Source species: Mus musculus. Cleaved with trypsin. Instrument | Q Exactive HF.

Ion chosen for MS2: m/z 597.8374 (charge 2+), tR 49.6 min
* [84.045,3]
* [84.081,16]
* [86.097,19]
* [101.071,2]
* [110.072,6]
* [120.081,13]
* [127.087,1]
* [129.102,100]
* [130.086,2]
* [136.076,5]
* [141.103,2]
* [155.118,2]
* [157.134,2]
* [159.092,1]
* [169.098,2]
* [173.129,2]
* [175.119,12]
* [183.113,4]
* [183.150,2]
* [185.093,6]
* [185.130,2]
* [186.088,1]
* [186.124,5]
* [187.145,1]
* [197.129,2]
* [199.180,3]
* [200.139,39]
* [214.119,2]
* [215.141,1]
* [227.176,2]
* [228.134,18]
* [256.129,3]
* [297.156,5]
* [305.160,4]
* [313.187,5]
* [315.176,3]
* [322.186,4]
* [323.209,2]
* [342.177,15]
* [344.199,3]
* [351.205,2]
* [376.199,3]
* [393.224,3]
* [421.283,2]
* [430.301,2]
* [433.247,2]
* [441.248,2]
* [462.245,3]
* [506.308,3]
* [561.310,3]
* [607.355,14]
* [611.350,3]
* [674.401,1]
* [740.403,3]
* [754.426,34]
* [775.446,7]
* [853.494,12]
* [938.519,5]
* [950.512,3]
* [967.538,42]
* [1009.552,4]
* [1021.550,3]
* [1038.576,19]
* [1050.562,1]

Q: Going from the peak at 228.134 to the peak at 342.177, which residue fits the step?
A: Gap 114.043: asparagine (N), residue mass 114.043.

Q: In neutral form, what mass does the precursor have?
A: Evaluating 2 × (m/z − 1.00728) gives 1193.660 Da.

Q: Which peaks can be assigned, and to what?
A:
imm L/I 86.097
imm F 120.081
a1 129.102
int. LA-CO 157.134
y1 175.119
int. LA 185.130
int. AN 186.088
int. NV-CO 186.124
int. TL-CO 187.145
int. TL-H2O 197.129
a2 200.139
int. NV 214.119
int. TL 215.141
b2 228.134
y2-NH3 305.160
y2 322.186
b3 342.177
y3-NH3 376.199
y3 393.224
int. FTLA 433.247
b4 441.248
y4 506.308
y5 607.355
y6 754.426
y7 853.494
y8-NH3 950.512
y8 967.538
y9-NH3 1021.550
y9 1038.576

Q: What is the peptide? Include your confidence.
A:
1) [Carbamidomethyl]-VANVFTLAFR: 85%

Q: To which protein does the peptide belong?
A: Eosinophil peroxidase (Epx, P49290), residues 463 to 472.

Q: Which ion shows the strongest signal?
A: m/z 129.102 is due to a1, that is, the first residue (V), charge 1+, minus CO.

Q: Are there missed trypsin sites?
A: None present.

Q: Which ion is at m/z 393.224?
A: Identity of m/z 393.224: y3 - the last 3 residues (AFR), charge 1+.